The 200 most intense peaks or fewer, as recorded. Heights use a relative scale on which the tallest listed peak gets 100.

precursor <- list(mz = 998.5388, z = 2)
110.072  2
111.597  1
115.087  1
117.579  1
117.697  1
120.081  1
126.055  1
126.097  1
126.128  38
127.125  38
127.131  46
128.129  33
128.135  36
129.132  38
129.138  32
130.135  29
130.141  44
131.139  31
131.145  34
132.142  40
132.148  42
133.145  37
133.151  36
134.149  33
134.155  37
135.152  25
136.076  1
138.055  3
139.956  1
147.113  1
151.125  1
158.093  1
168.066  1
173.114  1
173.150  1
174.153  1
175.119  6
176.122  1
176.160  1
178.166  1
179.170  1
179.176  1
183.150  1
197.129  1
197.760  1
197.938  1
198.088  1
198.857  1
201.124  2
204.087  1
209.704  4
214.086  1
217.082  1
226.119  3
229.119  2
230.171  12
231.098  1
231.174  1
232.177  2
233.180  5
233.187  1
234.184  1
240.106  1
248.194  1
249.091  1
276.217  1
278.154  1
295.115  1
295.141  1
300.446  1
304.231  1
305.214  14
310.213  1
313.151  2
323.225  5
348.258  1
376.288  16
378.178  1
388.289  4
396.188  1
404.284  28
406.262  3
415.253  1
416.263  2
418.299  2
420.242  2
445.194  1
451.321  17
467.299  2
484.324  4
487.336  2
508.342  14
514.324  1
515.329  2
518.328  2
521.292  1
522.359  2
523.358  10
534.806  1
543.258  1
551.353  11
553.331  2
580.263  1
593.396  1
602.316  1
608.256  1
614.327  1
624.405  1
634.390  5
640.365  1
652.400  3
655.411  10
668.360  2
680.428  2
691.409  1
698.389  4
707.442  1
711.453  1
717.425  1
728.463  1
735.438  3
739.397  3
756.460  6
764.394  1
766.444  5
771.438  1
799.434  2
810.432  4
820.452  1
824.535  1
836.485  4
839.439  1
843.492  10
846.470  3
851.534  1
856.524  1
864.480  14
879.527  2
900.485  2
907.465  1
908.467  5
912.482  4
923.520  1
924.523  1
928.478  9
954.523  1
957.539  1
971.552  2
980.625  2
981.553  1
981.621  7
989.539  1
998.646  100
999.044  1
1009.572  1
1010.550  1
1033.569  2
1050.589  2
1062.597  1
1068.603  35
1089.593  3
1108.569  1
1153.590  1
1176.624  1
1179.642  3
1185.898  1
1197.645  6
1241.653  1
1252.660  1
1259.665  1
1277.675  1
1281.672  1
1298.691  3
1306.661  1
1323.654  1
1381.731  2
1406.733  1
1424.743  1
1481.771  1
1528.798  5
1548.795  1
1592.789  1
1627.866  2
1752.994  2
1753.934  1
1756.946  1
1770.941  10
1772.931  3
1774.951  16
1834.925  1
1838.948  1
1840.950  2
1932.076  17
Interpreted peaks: 451.321 [y(1)], 508.342 [y(2)], 655.411 [y(3)], 756.460 [y(4)], 843.492 [y(5)], 971.552 [y(6)], 1068.603 [y(7)], 534.806 [y(7)++], 1197.645 [y(8)], 1298.691 [y(9)], 1592.789 [y(11)], 404.284 [b(1)], 551.353 [b(2)], 698.389 [b(3)], 799.434 [b(4)], 928.478 [b(5)], 1153.590 [b(7)], 954.523 [y(6)-NH3], 1050.589 [y(7)-H2O], 1179.642 [y(8)-H2O], 1281.672 [y(9)-NH3], 1381.731 [y(10)-CH4SO], 1528.798 [y(11)-CH4SO], 634.390 [b(3)-CH4SO], 735.438 [b(4)-CH4SO], 864.480 [b(5)-CH4SO], 1089.593 [b(7)-CH4SO], 1176.624 [b(8)-CH4SO], 1277.675 [b(9)-CH4SO], 1323.654 [b(9)-H2O], 1424.743 [b(10)-CH4SO], 1481.771 [b(11)-CH4SO], 376.288 [a(1)], 523.358 [a(2)], 771.438 [a(4)], 900.485 [a(5)], 989.539 [prec-H2O++], 226.119 [internal-PQ], 231.098 [internal-TE], 249.091 [internal-M[Oxidation]T], 295.141 [internal-PQS-H2O], 313.151 [internal-PQS], 120.081 [Imm-F], 305.214 [whole tag], 126.128 [tag reporter], 127.125 [tag reporter], 127.131 [tag reporter], 128.129 [tag reporter], 128.135 [tag reporter], 129.132 [tag reporter], 129.138 [tag reporter], 130.135 [tag reporter], 130.141 [tag reporter], 131.139 [tag reporter], 131.145 [tag reporter], 132.142 [tag reporter], 132.148 [tag reporter], 133.145 [tag reporter], 133.151 [tag reporter], 134.149 [tag reporter], 134.155 [tag reporter], 135.152 [tag reporter]
Candidates:
- [TMTpro]-VFM[Oxidation]TEPQSTFGK[TMTpro] 99%
Molecular formula: C78[13C]14H144N16[15N]4O26S; Monoisotopic mass: 1995.0632 Da; Precursor error: -0.1 ppm; Backbone bonds with an ion: 11 of 11; Source protein: Xin actin-binding repeat-containing protein 2 (XIRP2, A4UGR9); Taxon: Homo sapiens; Measured neutral mass: 1995.063 Da

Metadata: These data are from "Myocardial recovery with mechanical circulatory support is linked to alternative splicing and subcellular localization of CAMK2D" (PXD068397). Sampled organism(s): Homo sapiens. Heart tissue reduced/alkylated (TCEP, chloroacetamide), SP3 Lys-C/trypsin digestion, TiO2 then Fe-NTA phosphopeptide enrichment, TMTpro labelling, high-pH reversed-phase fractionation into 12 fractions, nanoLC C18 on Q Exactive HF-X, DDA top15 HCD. The enzyme used for digestion was trypsin. Mass spectrometer used: Q Exactive HF-X. These are deconvoluted peaks, so an ion of higher charge, the precursor included, can appear at its 1+ m/z.